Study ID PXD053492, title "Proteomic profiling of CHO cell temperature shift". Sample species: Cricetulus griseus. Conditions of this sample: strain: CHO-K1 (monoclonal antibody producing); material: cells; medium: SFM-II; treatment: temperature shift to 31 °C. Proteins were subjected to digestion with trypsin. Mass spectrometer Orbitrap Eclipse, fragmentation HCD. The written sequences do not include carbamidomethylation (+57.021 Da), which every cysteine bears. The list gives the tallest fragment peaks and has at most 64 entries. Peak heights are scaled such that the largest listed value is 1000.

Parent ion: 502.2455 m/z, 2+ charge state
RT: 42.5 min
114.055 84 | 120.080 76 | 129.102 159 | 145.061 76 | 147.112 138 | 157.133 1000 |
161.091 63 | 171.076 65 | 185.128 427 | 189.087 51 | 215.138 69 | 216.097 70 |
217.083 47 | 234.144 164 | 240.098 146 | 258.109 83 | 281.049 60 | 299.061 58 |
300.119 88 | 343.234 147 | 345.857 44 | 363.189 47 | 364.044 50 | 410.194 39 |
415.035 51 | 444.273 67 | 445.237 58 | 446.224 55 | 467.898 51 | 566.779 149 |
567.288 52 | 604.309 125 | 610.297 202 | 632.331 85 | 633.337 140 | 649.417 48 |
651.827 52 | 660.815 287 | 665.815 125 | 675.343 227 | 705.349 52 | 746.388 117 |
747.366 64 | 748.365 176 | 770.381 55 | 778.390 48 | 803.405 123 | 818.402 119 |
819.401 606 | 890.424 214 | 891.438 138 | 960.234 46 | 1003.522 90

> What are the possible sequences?
(+42.01)-ASGAACTPVK 0.99

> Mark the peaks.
[(675.343, "y6+"), (890.424, "y9+"), (129.102, "y1-H2O+"), (343.234, "y3+"), (240.098, "b3-H2O+"), (147.112, "y1+"), (604.309, "y5+"), (803.405, "y8+"), (746.388, "y7+"), (114.055, "b1+"), (258.109, "b3+"), (216.097, "internal SGA")]

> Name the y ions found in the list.
y1, y3, y5, y6, y7, y8 and y9.

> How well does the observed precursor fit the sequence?
Referenced to the computed m/z of 502.2475, the error is -4.0 ppm.

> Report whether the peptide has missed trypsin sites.
Missed sites: 0.

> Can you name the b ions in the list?
b1 and b3.